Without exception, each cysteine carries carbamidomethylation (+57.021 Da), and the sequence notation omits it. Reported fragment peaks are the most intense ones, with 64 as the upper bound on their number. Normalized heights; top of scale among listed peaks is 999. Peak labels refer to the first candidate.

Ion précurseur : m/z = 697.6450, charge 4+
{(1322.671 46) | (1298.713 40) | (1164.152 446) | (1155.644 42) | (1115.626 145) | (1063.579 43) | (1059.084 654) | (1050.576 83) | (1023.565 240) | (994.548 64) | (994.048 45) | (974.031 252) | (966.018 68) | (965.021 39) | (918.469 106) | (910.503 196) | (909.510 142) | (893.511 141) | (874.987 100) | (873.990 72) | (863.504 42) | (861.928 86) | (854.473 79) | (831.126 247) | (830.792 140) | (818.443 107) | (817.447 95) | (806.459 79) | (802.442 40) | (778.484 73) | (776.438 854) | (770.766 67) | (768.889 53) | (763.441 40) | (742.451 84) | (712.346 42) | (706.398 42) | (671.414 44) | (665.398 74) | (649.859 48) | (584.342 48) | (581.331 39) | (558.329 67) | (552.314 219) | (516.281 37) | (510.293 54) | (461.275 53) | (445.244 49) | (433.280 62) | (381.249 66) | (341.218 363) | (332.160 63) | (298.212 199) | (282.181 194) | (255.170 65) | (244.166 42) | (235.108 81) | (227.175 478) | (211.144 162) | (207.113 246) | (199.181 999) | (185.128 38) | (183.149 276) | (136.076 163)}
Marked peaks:
199.18	a2
776.44	y21^3+
1059.08	y19^2+
227.18	b2
1164.15	y21^2+
341.22	y3
183.15	int PI-CO
974.03	y17^2+
831.13	y22^3+ isotope
207.11	int AY-CO
1023.57	y18^2+
552.31	y5
298.21	b3
282.18	int PIA
136.08	imm(Y)
211.14	int PI
1115.63	y20^2+
893.51	y8
830.79	y22^3+
742.45	b7
1050.58	y19-NH3^2+
235.11	int AY
854.47	y23^3+
806.46	y14^2+
665.40	y6
778.48	y7
558.33	b5
381.25	int PIAV
332.16	int AYP
433.28	a4
461.28	b4
445.24	int IAYP
649.86	y11^2+
671.41	b6
1063.58	b10
1155.64	y21-NH3^2+
244.17	y2
706.40	y12^2+
1298.71	y11
965.02	y17-H2O^2+
185.13	int IA
Interpretation: LIAYPIAVEALSLIYNKDLLPNPPK with a sodium ion in place of a proton (+21.982 Da) (unlocalised)
Assignment confidence: 90%
From protein: Maltose/maltodextrin-binding periplasmic protein (malE, P0AEX9); Residues: 129-153; Precursor neutral mass: 2786.551 Da

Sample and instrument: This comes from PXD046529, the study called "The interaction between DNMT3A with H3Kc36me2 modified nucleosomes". This sample is of Homo sapiens origin. Recorded for this sample: material: recombinant DNMT3A1 (1-427) in complex with H3Kc36me2 nucleosomes; treatment: EDC/sulfo-NHS cross-linking; extract: gel bands above DNMT3A1 1-427, tryptic digest. Protein digestion was performed with trypsin. MS used: Orbitrap Fusion Lumos.